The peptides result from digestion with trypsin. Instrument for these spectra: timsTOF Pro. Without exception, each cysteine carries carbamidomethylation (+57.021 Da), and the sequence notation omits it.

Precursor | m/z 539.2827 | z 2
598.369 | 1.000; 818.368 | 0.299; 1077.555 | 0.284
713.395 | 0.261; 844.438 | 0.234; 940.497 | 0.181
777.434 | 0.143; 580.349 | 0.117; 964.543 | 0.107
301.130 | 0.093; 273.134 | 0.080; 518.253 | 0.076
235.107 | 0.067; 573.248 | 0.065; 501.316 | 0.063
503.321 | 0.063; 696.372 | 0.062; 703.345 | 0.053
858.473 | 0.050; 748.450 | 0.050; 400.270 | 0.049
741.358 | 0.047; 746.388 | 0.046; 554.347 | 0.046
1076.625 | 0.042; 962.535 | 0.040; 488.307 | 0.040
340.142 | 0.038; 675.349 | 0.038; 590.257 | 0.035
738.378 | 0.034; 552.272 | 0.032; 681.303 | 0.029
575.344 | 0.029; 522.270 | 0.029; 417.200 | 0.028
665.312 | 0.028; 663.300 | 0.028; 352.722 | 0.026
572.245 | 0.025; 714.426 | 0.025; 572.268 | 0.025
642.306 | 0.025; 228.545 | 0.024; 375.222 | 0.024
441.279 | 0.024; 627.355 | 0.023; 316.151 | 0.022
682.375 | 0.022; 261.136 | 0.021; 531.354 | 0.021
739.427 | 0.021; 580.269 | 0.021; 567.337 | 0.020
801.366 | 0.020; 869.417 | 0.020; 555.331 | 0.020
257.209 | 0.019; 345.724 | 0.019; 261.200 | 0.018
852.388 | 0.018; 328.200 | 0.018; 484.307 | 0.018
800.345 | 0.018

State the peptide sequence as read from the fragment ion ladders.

The precursor ion at m/z 539.2827 carries charge 2+, so its neutral mass is 1076.551 Da.

y ladder as read from the C-terminus, with water plus a proton (19.018) as the base:
y(n) 375.222: +356.204 = a gap (residues unknown)
y(n) 488.307: +113.085 = L/I
y(n) 575.344: +87.037 = S
y(n) 777.434: +202.090 = maybe A + M, or T + T; order not shown
y(n) 940.497: +163.063 = Y
Subtract the last y ion from the whole peptide (MH+): 137.06 = H

The b series goes from the N-terminus, and its starting value is a proton (1.007):
b2 301.130: +300.123 = maybe H + Y, or N + W; order not shown
b(n) 590.257: +289.127 = a gap (residues unknown)
b(n) 703.345: +113.088 = L/I
b(n) 818.368: +115.023 = D
From the end of the b ladder to the whole peptide (MH+, less water): 241.18 = maybe K + L/I; order not shown

From these steps alone: HY[202.090 Da]SLD[241.18 Da]. Each L may be isoleucine.

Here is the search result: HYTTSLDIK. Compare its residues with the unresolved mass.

202.090: TT, 202.095 by calculation
241.18: IK, 241.179 by calculation
Its calculated mass is 1076.550 Da, and the precursor gives 1076.551.

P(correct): 0.99
Fragment assignments: a2 273.13, b2 301.13, int(SLD) 316.15, y3 375.22, int(TSLD) 417.20, y4 488.31, b5-H2O 572.25, y5 575.34, b5 590.26, a6 675.35, b6 703.35, y7 777.43, b7 818.37, y8 940.50, p 1077.56